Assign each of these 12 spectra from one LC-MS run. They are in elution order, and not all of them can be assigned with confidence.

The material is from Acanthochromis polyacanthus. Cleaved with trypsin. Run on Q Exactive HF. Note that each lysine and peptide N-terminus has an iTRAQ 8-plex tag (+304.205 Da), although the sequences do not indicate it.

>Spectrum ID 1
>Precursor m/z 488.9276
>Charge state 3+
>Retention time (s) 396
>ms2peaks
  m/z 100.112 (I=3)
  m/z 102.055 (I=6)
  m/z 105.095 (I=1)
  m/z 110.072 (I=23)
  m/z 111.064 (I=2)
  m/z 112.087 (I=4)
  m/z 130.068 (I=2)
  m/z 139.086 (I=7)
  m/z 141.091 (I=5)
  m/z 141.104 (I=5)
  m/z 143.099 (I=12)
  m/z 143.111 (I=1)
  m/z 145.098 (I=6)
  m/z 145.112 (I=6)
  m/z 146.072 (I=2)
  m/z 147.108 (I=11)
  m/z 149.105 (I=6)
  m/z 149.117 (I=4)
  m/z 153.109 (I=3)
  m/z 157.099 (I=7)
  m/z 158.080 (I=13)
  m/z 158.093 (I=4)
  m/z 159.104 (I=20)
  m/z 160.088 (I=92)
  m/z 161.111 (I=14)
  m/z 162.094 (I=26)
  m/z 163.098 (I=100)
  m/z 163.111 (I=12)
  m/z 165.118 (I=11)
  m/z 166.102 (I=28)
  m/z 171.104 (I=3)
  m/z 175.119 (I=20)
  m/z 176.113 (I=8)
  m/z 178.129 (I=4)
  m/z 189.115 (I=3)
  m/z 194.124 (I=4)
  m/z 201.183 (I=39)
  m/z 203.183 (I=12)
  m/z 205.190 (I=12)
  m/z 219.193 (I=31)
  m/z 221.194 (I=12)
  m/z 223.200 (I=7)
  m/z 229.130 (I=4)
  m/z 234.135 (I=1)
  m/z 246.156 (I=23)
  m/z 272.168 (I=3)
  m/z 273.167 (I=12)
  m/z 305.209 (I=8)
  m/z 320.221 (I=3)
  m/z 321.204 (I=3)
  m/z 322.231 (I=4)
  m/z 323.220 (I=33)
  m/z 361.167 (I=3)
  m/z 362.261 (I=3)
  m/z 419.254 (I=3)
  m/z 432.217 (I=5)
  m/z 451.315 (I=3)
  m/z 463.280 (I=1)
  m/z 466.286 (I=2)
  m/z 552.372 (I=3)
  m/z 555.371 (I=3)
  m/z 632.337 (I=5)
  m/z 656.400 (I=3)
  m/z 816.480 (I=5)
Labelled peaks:
E immonium: 102.055
R-NH3 immonium: 112.087
y1-NH3: 158.093
y1: 175.119
y2-NH3: 229.130
y2: 246.156
b1: 419.254
y4: 432.217
y6: 632.337
Top candidate: NREESLGEAR, 90%
Formula: C52[13C]7H101N20[15N]O22; Calculated mass: 1463.7635 Da; Error: -1.7 ppm; Cleavages seen: 5 of 9

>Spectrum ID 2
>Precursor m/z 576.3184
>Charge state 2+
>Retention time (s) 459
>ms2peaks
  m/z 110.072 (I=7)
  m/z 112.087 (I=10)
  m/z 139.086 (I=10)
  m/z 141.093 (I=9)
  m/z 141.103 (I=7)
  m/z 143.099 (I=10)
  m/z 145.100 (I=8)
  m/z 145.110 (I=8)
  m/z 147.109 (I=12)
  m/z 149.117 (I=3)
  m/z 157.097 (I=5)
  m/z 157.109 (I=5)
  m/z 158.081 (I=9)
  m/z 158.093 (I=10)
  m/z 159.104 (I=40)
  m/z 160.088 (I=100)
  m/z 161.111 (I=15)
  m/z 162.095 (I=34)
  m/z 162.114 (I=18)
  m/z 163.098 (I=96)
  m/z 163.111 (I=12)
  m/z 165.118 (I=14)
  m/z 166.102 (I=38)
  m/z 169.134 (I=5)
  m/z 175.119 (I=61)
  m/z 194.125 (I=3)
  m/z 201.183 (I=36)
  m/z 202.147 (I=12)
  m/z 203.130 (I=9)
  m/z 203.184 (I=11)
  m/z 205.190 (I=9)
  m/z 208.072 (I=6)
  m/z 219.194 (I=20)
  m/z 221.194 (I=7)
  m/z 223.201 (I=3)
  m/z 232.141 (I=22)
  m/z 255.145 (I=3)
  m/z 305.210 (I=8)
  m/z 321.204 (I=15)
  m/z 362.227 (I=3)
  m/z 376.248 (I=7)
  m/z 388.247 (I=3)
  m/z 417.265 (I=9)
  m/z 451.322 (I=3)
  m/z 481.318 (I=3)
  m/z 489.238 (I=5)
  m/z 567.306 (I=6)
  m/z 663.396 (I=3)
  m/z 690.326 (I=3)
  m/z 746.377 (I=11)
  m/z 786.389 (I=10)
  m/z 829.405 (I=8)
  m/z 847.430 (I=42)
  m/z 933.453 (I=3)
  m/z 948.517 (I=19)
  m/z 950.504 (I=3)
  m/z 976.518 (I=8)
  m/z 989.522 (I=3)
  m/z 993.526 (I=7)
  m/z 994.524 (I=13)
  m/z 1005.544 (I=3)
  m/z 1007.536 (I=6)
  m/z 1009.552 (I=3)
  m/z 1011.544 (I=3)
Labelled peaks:
R-NH3 immonium: 112.087
y1-H2O: 157.109
y1-NH3: 158.093
y1: 175.119
y2: 232.141
cleaved tag: 305.210
y5: 489.238
p-H2O++: 567.306
b4: 663.396
y8: 746.377
Top candidate: TTGVAGEGR, 90%
Formula: C40[13C]7H82N15[15N]O17; Calculated mass: 1150.6249 Da; Error: -2.3 ppm; Cleavages seen: 4 of 8; Protein match: Extracellular leucine-rich repeat and fibronectin type III domain containing 2a (A0A3Q1EN02)

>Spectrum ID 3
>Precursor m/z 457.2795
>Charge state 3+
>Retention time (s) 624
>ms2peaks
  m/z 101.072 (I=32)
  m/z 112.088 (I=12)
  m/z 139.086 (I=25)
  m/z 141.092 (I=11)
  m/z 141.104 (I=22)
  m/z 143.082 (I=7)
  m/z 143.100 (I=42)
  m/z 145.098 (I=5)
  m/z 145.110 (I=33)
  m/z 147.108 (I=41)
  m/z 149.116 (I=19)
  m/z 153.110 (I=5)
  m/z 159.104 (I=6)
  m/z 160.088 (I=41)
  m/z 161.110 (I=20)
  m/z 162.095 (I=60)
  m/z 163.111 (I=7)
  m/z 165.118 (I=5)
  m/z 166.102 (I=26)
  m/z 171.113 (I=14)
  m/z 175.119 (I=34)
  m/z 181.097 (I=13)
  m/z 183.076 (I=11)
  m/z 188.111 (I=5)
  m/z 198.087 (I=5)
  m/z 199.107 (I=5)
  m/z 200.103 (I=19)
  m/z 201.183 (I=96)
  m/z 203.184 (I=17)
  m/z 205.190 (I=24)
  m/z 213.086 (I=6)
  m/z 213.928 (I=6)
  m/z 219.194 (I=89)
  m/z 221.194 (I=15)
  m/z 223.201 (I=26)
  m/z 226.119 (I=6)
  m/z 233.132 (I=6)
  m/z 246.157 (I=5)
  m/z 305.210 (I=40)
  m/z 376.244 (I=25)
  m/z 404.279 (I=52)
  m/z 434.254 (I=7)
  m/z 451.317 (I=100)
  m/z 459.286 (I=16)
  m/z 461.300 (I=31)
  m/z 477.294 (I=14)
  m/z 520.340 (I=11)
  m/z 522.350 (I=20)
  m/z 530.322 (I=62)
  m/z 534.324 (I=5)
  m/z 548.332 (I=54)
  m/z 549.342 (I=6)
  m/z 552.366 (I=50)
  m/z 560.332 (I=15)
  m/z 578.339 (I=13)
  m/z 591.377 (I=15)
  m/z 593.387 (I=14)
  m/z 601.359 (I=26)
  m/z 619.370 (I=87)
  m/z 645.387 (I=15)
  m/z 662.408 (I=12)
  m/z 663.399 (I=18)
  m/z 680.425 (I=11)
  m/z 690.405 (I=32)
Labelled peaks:
Q immonium: 101.072
cleaved tag: 305.210
b1: 404.279
y1: 451.317
b2: 461.300
a3: 520.340
b3-H2O: 530.322
b3: 548.332
y2: 552.366
a4: 591.377
b4-H2O: 601.359
b4: 619.370
y3-H2O: 662.408
y3-NH3: 663.399
y3: 680.425
b5: 690.405
Top candidate: VGSAAQTK, 99%
Formula: C45[13C]14H104N16[15N]2O18; Calculated mass: 1368.8186 Da; Error: -1.4 ppm; Cleavages seen: 7 of 7

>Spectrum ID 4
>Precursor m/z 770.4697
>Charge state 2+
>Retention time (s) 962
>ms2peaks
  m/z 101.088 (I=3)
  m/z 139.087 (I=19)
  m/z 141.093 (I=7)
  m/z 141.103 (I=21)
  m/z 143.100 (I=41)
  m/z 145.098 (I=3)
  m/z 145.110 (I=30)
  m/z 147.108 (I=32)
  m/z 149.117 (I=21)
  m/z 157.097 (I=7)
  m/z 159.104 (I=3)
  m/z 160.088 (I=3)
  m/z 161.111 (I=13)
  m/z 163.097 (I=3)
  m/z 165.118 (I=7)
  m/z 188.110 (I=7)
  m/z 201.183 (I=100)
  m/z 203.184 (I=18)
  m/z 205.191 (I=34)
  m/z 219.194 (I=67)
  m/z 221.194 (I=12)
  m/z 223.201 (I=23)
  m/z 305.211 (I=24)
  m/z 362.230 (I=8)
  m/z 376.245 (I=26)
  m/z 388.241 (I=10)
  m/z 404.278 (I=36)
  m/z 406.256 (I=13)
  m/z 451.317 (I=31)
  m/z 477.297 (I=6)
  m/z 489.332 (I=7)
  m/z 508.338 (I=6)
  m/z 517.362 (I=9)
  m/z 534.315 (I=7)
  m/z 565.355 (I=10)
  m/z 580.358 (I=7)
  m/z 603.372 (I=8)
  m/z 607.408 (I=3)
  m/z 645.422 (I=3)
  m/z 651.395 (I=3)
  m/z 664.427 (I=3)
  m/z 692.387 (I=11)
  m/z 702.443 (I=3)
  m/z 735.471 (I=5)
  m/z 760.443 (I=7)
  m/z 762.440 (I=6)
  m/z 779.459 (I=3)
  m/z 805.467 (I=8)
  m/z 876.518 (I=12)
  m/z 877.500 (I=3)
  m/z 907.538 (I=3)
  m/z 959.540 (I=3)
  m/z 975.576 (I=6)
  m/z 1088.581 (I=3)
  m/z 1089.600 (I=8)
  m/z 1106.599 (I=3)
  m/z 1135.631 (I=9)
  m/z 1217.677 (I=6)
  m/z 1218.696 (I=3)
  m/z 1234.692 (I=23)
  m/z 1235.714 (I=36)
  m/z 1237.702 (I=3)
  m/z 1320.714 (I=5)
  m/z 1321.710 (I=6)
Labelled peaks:
cleaved tag: 305.211
b1: 406.256
y1: 451.317
b2: 477.297
y2: 565.355
y3: 664.427
b4: 692.387
y4: 735.471
b5: 805.467
b6: 876.518
b7: 975.576
b8: 1089.600
Top candidate: TATNLAVNK, 90%
Formula: C53[13C]14H118N18[15N]2O20; Calculated mass: 1538.9242 Da; Error: +0.4 ppm; Cleavages seen: 7 of 8
Likely also present: AINVQEEK, 2+, precursor 769.95. Ions: b2 489.332, y2 580.358, b3 603.372, b4 702.443, b6 959.540, b7 1088.581

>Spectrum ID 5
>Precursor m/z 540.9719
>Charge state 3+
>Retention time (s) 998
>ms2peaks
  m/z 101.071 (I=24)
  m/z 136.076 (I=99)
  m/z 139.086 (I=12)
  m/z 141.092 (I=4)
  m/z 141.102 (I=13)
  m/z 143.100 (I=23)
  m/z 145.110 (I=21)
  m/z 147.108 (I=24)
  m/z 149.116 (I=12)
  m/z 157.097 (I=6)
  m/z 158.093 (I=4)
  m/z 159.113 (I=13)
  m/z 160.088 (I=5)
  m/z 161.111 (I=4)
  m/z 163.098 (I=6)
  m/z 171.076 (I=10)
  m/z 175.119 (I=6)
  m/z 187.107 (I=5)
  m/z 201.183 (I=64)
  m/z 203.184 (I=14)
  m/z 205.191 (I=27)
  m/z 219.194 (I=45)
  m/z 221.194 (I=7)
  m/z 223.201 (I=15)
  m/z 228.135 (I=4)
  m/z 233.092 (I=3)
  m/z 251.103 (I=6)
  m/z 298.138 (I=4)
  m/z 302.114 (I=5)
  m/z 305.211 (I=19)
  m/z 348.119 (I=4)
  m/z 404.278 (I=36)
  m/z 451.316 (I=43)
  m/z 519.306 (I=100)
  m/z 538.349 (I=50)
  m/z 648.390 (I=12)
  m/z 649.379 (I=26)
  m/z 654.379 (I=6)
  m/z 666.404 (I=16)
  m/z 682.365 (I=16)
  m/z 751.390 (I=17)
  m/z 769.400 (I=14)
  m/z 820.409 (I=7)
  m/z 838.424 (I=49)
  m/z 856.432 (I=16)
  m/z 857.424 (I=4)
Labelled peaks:
Q immonium: 101.071
Y immonium: 136.076
SV-CO internal: 159.113
SV internal: 187.107
VQ internal: 228.135
YS-H2O internal: 233.092
YS internal: 251.103
cleaved tag: 305.211
b1: 404.278
y1: 451.316
b2: 519.306
y2: 538.349
y3-H2O: 648.390
y3-NH3: 649.379
a3: 654.379
y3: 666.404
b3: 682.365
b4-H2O: 751.390
b4: 769.400
b5-H2O: 838.424
b5: 856.432
Top candidate: VDYSSVQSK, 99%
Formula: C57[13C]14H117N17[15N]2O23; Calculated mass: 1619.8980 Da; Error: -2.6 ppm; Cleavages seen: 8 of 8

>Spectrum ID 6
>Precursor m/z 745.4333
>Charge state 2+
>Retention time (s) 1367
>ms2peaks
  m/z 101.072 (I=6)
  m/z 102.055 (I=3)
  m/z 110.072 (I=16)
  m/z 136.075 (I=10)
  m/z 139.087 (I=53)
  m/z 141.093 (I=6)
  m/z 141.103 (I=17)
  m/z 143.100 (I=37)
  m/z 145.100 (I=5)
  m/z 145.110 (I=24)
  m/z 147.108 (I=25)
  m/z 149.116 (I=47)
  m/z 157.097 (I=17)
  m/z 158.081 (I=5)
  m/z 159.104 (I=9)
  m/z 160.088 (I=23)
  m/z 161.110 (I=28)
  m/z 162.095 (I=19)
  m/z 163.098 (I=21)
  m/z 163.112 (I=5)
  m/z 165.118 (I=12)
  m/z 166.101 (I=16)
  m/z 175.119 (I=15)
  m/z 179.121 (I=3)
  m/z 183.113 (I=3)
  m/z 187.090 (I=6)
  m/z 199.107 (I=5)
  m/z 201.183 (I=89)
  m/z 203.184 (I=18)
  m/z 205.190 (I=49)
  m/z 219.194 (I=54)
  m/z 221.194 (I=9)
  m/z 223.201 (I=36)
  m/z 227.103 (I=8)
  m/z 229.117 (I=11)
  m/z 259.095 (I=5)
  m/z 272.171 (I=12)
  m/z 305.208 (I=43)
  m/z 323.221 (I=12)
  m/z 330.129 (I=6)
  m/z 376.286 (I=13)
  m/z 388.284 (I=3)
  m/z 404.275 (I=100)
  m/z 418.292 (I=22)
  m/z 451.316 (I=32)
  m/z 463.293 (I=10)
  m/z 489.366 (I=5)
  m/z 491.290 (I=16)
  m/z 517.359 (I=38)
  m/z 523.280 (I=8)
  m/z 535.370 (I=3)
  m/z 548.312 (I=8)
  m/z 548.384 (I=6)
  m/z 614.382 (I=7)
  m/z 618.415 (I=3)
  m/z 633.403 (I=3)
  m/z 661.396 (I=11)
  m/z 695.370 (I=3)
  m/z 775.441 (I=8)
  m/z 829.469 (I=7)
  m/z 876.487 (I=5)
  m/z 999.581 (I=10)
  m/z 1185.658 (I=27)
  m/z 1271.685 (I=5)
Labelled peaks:
Y immonium: 136.075
y1: 451.316
a1: 463.293
b1: 491.290
b2: 548.312
y2: 614.382
a3: 633.403
b3: 661.396
b4: 775.441
y4: 829.469
b5: 876.487
y6: 999.581
Top candidate: WGLNTYK, 45% or WGINTYK, 45%

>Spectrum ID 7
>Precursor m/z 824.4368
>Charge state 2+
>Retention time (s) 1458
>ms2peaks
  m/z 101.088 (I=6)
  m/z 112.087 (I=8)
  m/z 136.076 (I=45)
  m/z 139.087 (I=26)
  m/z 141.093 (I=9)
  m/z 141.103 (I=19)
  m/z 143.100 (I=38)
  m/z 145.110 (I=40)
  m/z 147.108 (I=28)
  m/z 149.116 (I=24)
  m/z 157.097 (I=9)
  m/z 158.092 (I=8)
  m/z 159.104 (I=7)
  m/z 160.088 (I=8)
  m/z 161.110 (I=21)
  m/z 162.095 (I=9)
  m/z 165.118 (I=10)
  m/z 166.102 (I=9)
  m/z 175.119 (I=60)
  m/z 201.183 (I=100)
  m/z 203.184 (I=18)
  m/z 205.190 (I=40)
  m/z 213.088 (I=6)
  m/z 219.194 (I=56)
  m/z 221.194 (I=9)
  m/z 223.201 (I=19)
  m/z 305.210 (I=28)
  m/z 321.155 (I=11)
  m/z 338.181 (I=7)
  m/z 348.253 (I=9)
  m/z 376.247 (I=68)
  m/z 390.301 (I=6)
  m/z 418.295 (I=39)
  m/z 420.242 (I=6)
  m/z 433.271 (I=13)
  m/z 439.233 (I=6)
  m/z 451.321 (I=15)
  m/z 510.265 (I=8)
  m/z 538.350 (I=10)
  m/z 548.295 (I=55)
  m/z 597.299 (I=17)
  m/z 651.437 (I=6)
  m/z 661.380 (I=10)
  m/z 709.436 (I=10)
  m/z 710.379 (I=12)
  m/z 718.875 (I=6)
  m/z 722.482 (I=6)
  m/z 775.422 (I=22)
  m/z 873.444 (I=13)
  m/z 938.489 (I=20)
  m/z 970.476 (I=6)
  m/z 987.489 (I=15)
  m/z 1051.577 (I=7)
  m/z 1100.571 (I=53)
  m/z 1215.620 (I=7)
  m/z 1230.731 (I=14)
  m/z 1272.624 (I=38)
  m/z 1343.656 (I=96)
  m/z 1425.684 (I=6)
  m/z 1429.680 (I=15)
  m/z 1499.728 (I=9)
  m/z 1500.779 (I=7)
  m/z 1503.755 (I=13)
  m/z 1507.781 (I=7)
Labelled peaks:
R-NH3 immonium: 112.087
Y immonium: 136.076
y1-NH3: 158.092
y1: 175.119
cleaved tag: 305.210
y2-NH3: 321.155
y2: 338.181
a1: 348.253
b1: 376.247
b2: 433.271
y3: 439.233
y4: 510.265
b3: 548.295
y5: 597.299
b4: 661.380
y6: 710.379
b5: 775.422
y7: 873.444
b6: 938.489
y8: 987.489
b7: 1051.577
y9: 1100.571
y11: 1272.624
Top candidate: AGDINYISATYR, 99%
Formula: C66[13C]7H114N19[15N]O23; Calculated mass: 1646.8571 Da; Error: +1.2 ppm; Cleavages seen: 11 of 11

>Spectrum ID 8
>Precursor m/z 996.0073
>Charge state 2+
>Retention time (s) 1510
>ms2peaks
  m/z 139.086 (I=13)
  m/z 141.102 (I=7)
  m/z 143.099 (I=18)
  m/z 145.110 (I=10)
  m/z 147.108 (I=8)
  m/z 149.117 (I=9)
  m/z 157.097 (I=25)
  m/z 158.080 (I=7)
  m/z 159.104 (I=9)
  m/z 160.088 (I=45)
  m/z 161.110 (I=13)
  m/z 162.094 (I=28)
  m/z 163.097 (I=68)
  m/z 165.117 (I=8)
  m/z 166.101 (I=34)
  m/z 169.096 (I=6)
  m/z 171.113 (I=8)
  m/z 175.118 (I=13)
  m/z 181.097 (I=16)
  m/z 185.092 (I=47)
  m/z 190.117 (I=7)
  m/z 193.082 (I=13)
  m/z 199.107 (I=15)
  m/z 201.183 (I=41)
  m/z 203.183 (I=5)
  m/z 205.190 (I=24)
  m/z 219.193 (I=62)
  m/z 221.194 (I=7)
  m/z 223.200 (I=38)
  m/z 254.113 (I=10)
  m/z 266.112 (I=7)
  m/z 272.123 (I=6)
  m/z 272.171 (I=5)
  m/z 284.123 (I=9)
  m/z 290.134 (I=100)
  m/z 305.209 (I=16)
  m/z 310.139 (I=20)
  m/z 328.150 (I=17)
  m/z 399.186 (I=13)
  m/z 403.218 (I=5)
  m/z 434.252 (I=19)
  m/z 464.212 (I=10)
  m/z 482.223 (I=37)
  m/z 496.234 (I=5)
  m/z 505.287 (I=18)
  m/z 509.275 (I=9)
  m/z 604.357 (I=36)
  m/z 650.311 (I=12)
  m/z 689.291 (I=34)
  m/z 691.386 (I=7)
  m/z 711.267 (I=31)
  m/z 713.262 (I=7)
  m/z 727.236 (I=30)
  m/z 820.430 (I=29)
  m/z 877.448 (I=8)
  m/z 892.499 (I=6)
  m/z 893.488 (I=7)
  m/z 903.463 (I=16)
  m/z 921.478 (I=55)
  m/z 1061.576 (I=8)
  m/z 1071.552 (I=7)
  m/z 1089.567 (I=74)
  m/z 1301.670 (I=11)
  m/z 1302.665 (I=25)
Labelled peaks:
y2: 193.082
y3-H2O: 272.123
y3: 290.134
cleaved tag: 305.209
ETP-H2O internal: 310.139
ETP internal: 328.150
ETPA internal: 399.186
y4: 403.218
b1: 434.252
PAPTE internal: 496.234
b2: 505.287
b3: 604.357
b4: 691.386
b5: 820.430
a6: 893.488
b6-H2O: 903.463
b6: 921.478
a8: 1061.576
b8-H2O: 1071.552
b8: 1089.567
Top candidate: EAVSETPAPTEATLPSS, 99%
Formula: C78[13C]7H139N20[15N]O33; Calculated mass: 1990.0049 Da; Error: -2.5 ppm; Cleavages seen: 10 of 16; Protein match: Golgi reassembly stacking protein 2 (A0A3Q1FHU9)

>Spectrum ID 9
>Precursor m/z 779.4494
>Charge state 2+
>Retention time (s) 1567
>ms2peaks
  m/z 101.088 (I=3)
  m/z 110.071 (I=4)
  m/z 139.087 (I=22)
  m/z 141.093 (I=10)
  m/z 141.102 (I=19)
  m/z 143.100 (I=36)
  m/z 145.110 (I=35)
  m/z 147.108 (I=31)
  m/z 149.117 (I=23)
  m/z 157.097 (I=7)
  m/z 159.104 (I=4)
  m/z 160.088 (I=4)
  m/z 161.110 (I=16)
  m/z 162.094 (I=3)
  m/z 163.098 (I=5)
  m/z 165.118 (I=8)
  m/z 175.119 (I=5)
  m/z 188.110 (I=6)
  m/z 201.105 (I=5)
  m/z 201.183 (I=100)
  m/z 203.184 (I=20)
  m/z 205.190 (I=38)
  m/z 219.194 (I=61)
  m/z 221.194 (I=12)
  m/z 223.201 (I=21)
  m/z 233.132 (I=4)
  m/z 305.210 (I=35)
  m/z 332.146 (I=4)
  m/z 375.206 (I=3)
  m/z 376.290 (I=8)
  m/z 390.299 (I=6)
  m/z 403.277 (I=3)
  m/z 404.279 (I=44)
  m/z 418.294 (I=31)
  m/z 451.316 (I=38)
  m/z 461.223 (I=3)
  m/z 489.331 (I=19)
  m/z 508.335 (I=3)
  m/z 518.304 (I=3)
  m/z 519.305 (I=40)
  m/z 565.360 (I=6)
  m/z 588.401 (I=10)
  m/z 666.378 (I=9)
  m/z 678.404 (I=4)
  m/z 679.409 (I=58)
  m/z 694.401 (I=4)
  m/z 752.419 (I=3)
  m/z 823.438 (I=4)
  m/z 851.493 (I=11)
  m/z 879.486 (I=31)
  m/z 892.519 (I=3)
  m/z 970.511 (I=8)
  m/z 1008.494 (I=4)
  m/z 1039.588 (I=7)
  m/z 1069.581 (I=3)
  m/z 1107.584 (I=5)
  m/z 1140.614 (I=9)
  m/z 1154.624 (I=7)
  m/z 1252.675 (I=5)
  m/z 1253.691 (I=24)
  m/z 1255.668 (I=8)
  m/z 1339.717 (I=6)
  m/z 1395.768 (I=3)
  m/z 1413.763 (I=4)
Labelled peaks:
cleaved tag: 305.210
a1: 390.299
b1: 418.294
y1: 451.316
b2: 489.331
y2: 508.335
y3: 565.360
b3: 588.401
y4: 694.401
y5: 823.438
y6: 970.511
y7: 1069.581
b8: 1107.584
y8: 1140.614
Top candidate: IAVFEEGGK, 90%
Formula: C57[13C]14H116N16[15N]2O20; Calculated mass: 1556.9024 Da; Error: -11.6 ppm; Cleavages seen: 8 of 8; Protein match: Phosphoinositide phospholipase C (A0A3Q1FF12)
Likely also present: VDFNVPMK, 2+, precursor 779.45. Ions: b2 519.305, b3 666.378, y3 679.409, b5 879.486, y5 892.519, y6 1039.588

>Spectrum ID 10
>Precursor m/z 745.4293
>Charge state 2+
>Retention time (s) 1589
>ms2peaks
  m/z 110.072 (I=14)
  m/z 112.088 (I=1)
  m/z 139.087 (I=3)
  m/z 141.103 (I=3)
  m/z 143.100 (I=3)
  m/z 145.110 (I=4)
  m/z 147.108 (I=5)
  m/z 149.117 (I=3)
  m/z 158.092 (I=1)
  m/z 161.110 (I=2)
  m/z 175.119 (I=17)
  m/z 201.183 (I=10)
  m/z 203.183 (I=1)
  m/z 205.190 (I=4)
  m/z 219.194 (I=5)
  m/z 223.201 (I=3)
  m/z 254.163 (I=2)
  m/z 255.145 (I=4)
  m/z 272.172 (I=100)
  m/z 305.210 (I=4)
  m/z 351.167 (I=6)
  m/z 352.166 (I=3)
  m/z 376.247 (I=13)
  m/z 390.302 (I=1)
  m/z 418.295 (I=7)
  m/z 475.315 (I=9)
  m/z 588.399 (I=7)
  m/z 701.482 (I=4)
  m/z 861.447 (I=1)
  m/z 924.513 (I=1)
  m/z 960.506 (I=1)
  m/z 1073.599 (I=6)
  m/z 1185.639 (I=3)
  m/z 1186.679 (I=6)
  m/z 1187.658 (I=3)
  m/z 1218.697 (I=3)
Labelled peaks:
R-NH3 immonium: 112.088
y1-NH3: 158.092
y1: 175.119
y2-NH3: 255.145
y2: 272.172
cleaved tag: 305.210
b1: 376.247
b2: 475.315
b3: 588.399
b4: 701.482
b9: 1218.697
Top candidate: AVLISESVDPR, 99%
Formula: C58[13C]7H112N17[15N]O21; Calculated mass: 1488.8455 Da; Error: -0.9 ppm; Cleavages seen: 6 of 10; Protein match: D-3-phosphoglycerate dehydrogenase (A0A3Q1EEK0)

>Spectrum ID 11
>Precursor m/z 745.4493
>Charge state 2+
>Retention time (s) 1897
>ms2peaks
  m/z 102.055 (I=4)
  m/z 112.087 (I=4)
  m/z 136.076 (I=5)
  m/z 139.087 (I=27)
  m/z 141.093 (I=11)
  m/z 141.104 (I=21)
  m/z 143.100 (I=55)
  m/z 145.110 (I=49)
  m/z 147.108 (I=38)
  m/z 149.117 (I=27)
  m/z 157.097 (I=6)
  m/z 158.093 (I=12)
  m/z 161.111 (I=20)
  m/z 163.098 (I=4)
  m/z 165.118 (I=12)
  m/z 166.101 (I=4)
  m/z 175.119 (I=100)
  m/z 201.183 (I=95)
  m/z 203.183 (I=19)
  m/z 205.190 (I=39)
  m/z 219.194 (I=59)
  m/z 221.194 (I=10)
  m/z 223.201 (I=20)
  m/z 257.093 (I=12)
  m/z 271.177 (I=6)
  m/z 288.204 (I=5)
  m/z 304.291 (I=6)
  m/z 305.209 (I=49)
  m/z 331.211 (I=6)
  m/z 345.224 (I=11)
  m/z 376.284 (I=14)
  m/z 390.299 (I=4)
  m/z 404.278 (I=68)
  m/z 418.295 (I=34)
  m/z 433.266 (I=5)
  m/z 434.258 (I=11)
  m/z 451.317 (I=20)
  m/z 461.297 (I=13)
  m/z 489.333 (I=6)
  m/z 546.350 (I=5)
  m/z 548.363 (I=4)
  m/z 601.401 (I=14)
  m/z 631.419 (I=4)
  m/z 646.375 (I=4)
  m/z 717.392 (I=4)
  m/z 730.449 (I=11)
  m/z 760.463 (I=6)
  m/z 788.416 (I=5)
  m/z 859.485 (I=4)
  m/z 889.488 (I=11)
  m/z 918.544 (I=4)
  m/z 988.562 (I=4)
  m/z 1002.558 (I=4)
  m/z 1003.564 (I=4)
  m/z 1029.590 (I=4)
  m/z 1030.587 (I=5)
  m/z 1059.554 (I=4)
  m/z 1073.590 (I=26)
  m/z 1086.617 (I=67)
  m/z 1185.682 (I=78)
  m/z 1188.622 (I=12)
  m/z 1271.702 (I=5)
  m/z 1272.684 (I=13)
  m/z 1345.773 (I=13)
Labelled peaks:
E immonium: 102.055
R-NH3 immonium: 112.087
y1-NH3: 158.093
y1: 175.119
y2-NH3: 271.177
y2: 288.204
a1: 376.284
b1: 404.278
b2: 461.297
y5: 601.401
b4: 631.419
y6: 730.449
b5: 760.463
y7: 859.485
b6: 889.488
b7: 988.562
y9: 1029.590
y9 13C: 1030.587
y10: 1086.617
Top candidate: VGGLEEVTLLR, 99%
Formula: C59[13C]7H116N17[15N]O20; Calculated mass: 1488.8818 Da; Error: +1.5 ppm; Cleavages seen: 8 of 10; Protein match: Galectin (A0A3Q1FEW7)
Likely also present: IATLASGLEVGR, 2+, precursor 745.94. Ions: y3 331.211, b2 489.333, y7 717.392, y10 1002.558, y11 1073.590

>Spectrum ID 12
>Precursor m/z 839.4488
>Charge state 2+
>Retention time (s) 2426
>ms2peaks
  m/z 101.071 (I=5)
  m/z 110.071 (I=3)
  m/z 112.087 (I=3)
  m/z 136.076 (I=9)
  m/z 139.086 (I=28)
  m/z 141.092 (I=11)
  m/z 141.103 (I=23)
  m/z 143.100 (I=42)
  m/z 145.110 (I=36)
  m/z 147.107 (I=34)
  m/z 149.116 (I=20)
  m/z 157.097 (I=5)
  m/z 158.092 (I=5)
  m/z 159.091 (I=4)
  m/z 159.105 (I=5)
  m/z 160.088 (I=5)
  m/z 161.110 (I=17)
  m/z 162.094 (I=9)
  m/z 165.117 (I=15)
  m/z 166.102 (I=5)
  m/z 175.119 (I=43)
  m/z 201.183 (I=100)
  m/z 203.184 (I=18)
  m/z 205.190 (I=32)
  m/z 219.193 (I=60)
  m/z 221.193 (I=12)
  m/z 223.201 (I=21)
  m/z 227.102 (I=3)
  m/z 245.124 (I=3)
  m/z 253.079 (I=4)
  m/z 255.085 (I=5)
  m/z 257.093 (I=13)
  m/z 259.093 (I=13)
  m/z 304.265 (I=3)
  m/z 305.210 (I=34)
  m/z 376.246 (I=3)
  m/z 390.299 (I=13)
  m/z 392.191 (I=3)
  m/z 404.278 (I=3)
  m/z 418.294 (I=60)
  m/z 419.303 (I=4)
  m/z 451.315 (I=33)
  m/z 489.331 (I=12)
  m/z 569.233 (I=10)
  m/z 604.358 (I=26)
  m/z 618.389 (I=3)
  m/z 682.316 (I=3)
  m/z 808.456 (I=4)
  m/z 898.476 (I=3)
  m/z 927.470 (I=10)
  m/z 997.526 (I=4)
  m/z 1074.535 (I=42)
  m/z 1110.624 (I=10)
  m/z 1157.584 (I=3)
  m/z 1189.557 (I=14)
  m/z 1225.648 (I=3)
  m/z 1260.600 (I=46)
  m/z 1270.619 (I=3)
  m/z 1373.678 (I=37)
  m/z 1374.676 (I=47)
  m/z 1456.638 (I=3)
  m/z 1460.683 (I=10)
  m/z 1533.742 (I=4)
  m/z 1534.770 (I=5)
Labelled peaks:
R-NH3 immonium: 112.087
y1-NH3: 158.092
y1: 175.119
y2-NH3: 245.124
cleaved tag: 305.210
a1: 390.299
y3-NH3: 392.191
b1: 418.294
b2: 489.331
b3: 604.358
b5: 808.456
y8: 927.470
y9: 1074.535
y10: 1189.557
y11: 1260.600
Top candidate: IADFGFSNLFSR, 99%
Formula: C71[13C]7H116N19[15N]O21; Calculated mass: 1676.8829 Da; Error: +0.1 ppm; Cleavages seen: 6 of 11; Protein match: non-specific serine/threonine protein kinase (A0A3Q1F6Y7)